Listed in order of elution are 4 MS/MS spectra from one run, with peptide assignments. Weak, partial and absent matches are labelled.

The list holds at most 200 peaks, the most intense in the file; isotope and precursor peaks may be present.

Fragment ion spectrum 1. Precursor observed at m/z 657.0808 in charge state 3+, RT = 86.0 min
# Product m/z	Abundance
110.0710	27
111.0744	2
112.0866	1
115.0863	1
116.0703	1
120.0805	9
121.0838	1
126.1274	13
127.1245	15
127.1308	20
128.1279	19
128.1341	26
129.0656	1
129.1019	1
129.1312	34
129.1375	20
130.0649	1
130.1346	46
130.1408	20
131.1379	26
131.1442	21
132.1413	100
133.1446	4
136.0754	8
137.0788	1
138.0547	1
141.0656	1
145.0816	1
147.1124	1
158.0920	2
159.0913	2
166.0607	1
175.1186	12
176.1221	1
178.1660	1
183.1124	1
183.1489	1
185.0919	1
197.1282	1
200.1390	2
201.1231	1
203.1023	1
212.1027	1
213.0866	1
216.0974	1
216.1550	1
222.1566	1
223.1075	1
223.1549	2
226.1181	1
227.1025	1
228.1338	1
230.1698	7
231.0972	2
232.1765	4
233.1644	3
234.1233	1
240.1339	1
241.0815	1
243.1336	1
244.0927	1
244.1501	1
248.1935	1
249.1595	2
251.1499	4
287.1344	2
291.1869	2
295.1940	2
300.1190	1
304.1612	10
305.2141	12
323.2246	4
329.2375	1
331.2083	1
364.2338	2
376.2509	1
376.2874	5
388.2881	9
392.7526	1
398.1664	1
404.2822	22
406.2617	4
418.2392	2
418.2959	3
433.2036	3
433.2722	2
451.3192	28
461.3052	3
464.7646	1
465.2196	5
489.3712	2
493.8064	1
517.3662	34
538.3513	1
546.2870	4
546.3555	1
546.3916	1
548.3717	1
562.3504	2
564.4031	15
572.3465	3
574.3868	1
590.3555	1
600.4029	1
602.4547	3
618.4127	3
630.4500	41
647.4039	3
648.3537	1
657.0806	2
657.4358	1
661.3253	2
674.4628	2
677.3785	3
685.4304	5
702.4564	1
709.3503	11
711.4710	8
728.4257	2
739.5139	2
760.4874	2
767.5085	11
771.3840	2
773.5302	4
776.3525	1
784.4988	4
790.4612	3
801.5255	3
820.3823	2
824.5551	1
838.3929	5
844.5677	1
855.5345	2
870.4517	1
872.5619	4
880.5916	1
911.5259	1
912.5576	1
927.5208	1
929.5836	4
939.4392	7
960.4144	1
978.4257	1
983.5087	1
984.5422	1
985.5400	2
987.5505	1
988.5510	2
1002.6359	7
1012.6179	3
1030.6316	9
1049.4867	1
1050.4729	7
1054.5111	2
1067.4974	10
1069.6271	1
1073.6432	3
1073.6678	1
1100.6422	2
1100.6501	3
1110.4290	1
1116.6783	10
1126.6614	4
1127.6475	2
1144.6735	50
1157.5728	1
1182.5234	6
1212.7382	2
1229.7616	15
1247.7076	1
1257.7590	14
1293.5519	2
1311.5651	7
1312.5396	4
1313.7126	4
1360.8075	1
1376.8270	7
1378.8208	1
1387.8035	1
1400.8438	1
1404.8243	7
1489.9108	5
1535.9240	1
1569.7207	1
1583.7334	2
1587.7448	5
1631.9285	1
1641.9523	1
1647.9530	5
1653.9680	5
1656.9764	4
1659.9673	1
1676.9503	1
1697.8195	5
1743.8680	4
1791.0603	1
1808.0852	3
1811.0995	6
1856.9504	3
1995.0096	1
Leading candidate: [TMTpro]-RQIVAGTNLFIK[TMTpro] at M+1
Confidence: almost certain, 99%
Bond coverage: 10 of 11
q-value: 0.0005
Peak identities: 451.32 is y1 | 564.40 is y2 | 711.47 is y3 | 824.56 is y4 | 295.19 is b2++ | 702.46 is b3 | 801.53 is b4 | 872.56 is b5 | 929.58 is b6 | 1030.63 is b7 | 1144.67 is b8 | 1257.76 is b9 | 1404.82 is b10 | 546.39 is y2-H2O | 1489.91 is y11-H2O | 572.35 is b2-NH3 | 685.43 is b3-NH3 | 784.50 is b4-NH3 | 392.75 is b4-NH3++ | 855.53 is b5-NH3 | 912.56 is b6-NH3 | 1012.62 is b7-H2O | 1126.66 is b8-H2O | 1127.65 is b8-NH3 | 1387.80 is b10-NH3 | 674.46 is a3 | 773.53 is a4 | 844.57 is a5 | 1002.64 is a7 | 1116.68 is a8 | 1229.76 is a9 | 1376.83 is a10 | 228.13 is internal VAG | 112.09 is immonium R-NH3 | 120.08 is immonium F | 305.21 is cleaved tag | 126.13 is tag reporter | 127.12 is tag reporter | 127.13 is tag reporter | 128.13 is tag reporter | 128.13 is tag reporter | 129.13 is tag reporter | 129.14 is tag reporter | 130.13 is tag reporter | 130.14 is tag reporter | 131.14 is tag reporter | 131.14 is tag reporter | 132.14 is tag reporter | 133.14 is tag reporter | 121.08 is immonium F iso1

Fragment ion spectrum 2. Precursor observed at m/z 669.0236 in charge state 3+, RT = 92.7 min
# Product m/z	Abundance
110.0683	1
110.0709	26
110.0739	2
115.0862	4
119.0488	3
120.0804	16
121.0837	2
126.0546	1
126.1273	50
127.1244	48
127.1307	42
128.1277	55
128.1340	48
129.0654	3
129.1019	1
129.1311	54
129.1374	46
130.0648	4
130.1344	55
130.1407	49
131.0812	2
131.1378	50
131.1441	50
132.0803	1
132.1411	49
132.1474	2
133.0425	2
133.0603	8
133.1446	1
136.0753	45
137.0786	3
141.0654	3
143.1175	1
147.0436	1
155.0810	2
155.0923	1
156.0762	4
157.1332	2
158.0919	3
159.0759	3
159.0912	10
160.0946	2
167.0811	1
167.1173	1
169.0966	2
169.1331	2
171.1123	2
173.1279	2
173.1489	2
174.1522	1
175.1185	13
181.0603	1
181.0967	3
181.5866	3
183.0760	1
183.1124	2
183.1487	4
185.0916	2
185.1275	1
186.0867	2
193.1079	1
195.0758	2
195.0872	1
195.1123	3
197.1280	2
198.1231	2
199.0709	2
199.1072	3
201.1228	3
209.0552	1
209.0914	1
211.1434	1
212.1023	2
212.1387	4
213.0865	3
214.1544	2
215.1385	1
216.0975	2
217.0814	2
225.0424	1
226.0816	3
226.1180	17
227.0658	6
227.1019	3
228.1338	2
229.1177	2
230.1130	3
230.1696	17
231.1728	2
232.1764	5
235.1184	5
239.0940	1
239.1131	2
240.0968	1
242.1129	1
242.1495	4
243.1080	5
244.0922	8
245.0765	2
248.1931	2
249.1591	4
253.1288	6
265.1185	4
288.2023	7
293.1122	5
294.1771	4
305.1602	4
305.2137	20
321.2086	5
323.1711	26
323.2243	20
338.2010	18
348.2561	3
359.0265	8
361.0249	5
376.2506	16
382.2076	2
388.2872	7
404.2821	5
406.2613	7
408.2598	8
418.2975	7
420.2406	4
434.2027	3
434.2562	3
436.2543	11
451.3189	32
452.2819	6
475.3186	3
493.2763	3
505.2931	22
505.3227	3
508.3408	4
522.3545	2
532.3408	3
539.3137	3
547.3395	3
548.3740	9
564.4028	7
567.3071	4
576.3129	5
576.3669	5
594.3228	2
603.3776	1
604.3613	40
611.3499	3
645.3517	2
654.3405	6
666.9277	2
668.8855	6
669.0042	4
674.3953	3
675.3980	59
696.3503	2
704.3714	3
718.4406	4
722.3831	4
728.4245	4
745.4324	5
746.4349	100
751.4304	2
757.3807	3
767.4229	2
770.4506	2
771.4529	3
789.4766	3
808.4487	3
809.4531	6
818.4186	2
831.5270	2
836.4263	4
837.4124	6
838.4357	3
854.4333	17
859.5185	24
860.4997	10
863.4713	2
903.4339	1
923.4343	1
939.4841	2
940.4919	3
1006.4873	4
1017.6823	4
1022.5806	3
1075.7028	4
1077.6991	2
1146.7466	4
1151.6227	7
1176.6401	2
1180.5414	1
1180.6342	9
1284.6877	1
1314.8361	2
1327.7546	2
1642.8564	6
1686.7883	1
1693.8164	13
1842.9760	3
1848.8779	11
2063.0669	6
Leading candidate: [TMTpro]-AEVAAIYEPPQIGTQN
Confidence: almost certain, 99%
Bond coverage: 9 of 15
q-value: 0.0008
Specificity: one end was not made by the enzyme
Peak identities: 757.38 is y7 | 854.43 is y8 | 376.25 is b1 | 505.29 is b2 | 604.36 is b3 | 675.40 is b4 | 746.43 is b5 | 859.52 is b6 | 1022.58 is b7 | 1151.62 is b8 | 243.11 is y2-H2O | 244.09 is y2-NH3 | 836.43 is y8-H2O | 837.41 is y8-NH3 | 728.42 is b5-H2O | 348.26 is a1 | 576.37 is a3 | 718.44 is a5 | 831.53 is a6 | 242.15 is internal VAA | 323.17 is internal PPQ | 436.25 is internal PPQI | 493.28 is internal PPQIG | 594.32 is internal PPQIGT | 136.08 is immonium Y | 305.21 is cleaved tag | 126.13 is tag reporter | 127.12 is tag reporter | 127.13 is tag reporter | 128.13 is tag reporter | 128.13 is tag reporter | 129.13 is tag reporter | 129.14 is tag reporter | 130.13 is tag reporter | 130.14 is tag reporter | 131.14 is tag reporter | 131.14 is tag reporter | 132.14 is tag reporter | 132.15 is tag reporter | 133.14 is tag reporter | 137.08 is immonium Y iso1

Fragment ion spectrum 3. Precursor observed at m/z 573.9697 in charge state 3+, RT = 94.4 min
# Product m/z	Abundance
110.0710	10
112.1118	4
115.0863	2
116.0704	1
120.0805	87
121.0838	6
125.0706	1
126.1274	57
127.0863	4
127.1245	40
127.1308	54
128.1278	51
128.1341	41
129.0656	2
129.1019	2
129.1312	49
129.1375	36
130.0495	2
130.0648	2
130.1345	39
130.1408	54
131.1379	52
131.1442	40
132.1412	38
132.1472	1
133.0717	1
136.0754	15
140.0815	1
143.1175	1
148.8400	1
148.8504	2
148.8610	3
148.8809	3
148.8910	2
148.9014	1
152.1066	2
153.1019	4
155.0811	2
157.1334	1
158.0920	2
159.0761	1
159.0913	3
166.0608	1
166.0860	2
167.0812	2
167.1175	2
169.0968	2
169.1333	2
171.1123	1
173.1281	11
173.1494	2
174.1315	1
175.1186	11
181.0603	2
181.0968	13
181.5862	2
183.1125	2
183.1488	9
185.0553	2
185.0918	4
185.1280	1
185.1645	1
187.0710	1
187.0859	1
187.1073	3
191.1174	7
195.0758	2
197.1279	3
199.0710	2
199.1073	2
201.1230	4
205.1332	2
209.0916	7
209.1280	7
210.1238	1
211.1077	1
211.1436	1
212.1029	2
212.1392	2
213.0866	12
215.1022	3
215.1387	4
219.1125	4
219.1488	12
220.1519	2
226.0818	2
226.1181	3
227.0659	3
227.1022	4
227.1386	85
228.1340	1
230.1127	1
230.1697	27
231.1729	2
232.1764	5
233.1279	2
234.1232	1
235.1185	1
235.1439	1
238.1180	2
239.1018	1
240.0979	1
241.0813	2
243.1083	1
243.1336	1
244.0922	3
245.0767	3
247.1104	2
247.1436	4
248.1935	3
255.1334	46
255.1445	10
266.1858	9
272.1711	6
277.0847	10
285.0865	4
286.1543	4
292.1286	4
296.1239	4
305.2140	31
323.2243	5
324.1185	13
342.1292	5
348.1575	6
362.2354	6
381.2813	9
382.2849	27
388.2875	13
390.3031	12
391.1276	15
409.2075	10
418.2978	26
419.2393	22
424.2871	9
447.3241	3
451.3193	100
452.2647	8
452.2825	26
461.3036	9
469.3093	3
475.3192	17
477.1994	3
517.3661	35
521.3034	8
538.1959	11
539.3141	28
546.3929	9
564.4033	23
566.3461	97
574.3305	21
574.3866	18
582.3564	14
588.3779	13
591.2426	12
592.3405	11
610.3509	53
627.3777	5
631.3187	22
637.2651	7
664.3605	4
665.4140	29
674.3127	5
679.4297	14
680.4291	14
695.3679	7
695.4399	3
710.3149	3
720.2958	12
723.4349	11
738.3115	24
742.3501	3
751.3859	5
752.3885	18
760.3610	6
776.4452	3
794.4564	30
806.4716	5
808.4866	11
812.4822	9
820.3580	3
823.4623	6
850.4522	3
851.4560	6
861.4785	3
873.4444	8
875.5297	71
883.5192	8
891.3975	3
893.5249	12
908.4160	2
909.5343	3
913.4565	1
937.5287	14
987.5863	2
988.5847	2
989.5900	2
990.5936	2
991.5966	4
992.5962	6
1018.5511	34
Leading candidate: TVM[Oxidation]ENFVAFVDK[TMTpro]
Confidence: almost certain, 99%
Bond coverage: 10 of 11
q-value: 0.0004
Peak identities: 451.32 is y1 | 566.35 is y2 | 665.41 is y3 | 812.48 is y4 | 883.52 is y5 | 201.12 is b2 | 348.16 is b3 | 477.20 is b4 | 591.24 is b5 | 738.31 is b6 | 908.42 is b8 | 751.39 is y10-H2O++ | 183.11 is b2-H2O | 674.31 is b6-CH4SO | 720.30 is b6-H2O | 820.36 is b7-NH3 | 891.40 is b8-NH3 | 173.13 is a2 | 710.31 is a6 | 391.13 is internal M[Oxidation]EN | 538.20 is internal M[Oxidation]ENF | 120.08 is immonium F | 305.21 is cleaved tag | 126.13 is tag reporter | 127.12 is tag reporter | 127.13 is tag reporter | 128.13 is tag reporter | 128.13 is tag reporter | 129.13 is tag reporter | 129.14 is tag reporter | 130.13 is tag reporter | 130.14 is tag reporter | 131.14 is tag reporter | 131.14 is tag reporter | 132.14 is tag reporter | 132.15 is tag reporter | 121.08 is immonium F iso1 | 174.13 is a2 iso1

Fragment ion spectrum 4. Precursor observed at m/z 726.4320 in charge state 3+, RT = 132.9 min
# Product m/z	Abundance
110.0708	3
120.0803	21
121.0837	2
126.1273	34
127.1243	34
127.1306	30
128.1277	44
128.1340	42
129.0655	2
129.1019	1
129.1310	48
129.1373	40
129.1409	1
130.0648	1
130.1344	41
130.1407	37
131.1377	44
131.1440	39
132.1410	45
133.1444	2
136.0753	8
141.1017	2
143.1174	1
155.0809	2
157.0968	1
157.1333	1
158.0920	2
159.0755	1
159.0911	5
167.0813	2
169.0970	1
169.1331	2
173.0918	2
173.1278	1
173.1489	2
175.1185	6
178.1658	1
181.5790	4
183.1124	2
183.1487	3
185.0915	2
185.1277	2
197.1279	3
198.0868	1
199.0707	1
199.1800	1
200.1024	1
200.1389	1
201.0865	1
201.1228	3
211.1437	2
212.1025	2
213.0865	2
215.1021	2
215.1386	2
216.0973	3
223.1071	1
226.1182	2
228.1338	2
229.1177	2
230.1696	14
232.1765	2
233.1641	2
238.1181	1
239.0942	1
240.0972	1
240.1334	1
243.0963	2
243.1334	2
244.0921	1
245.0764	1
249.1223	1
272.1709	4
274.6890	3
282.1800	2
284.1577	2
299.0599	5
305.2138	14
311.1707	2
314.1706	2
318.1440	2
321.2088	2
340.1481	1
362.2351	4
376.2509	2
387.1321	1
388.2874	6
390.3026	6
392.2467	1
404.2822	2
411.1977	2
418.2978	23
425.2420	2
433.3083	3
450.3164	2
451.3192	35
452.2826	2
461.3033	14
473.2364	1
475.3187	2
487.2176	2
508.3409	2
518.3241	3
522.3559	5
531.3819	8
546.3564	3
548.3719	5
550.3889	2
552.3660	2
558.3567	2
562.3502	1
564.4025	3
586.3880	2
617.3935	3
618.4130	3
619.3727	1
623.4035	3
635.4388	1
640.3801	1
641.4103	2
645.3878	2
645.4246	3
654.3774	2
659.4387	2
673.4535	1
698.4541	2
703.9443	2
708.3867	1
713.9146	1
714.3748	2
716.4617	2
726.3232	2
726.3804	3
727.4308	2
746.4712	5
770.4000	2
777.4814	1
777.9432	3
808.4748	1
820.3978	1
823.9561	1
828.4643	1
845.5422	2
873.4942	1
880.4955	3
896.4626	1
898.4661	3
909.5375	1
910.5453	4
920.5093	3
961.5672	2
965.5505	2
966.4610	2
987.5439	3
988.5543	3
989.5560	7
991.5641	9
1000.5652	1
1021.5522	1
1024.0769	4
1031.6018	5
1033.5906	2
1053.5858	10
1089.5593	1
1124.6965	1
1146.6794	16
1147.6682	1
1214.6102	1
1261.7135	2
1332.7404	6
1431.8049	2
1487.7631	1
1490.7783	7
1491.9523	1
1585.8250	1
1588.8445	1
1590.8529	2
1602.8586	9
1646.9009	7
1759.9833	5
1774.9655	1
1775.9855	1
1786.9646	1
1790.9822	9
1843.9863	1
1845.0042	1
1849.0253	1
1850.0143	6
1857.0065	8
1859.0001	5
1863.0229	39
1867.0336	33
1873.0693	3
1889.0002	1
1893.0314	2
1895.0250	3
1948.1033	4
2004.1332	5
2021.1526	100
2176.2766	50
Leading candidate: unknown

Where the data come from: The sample was sourced from Mus musculus. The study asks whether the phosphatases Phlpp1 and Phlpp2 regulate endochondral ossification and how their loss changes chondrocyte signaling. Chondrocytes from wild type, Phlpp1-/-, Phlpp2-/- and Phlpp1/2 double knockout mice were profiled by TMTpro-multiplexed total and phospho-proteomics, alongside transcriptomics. Sample conditions: material: chondrocytes; extract: total protein (unenriched); fraction: 09. The proteins had been digested by trypsin. Spectrometer: Orbitrap Fusion Lumos.